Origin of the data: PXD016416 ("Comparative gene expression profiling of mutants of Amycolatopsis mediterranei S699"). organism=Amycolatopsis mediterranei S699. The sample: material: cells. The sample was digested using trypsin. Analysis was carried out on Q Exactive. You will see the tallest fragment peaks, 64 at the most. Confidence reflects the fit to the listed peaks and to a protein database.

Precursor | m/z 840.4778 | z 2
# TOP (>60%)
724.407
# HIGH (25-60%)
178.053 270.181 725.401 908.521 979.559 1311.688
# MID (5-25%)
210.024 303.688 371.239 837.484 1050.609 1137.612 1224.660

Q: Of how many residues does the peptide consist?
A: The peptide is 18 residues long.

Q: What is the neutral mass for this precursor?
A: The expression (m/z − 1.00728) × 2 evaluates to 1678.941 Da.

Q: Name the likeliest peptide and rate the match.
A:
  VGLVSSSAAALPAGQPVR (0.99)

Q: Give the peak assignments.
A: 724.407 = y7, 1311.688 = y14, 270.181 = b3, 979.559 = y10, 908.521 = y9, 837.484 = y8, 1137.612 = y12, 1224.660 = y13, 371.239 = y3, 1050.609 = y11

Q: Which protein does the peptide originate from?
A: Oxidoreductase (RAM_02830, A0A9R0U600), residues 388 to 405.

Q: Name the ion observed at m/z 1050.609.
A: m/z 1050.609 is assigned as y11, that is, the last 11 residues (AAALPAGQPVR), charge 1+.

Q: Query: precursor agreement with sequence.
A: Taking 840.4756 as the calculated m/z, the error equals +2.6 ppm.